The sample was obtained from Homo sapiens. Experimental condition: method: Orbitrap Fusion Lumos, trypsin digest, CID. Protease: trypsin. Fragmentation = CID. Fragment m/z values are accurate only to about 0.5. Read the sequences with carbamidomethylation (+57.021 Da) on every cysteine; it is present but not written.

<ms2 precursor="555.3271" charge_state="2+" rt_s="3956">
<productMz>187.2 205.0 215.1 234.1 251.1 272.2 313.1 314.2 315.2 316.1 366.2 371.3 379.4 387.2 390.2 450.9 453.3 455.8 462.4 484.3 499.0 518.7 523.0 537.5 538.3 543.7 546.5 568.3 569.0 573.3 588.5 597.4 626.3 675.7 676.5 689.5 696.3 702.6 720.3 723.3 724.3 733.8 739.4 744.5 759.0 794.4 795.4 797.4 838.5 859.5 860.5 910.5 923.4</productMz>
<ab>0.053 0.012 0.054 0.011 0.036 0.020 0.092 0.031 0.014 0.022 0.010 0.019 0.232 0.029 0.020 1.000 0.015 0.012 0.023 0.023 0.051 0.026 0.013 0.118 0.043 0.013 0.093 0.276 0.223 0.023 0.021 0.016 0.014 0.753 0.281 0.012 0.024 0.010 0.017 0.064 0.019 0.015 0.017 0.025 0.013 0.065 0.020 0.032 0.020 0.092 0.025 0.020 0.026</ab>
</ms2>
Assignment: LHDFLLVPR
Match probability: 90%
Modified residues: none | Molecular formula: C53H84N14O12 | Calculated monoisotopic mass: 1108.6393 Da | Explained intensity: 8% | Protein's organism: Homo sapiens | Neutral mass: 1108.640 Da
Ions assigned: b2 at 251.1, y4 at 484.3, y8^2 at 499.0, p-18^2 at 546.5, y6 at 744.5, y7 at 859.5, y7 iso1 at 860.5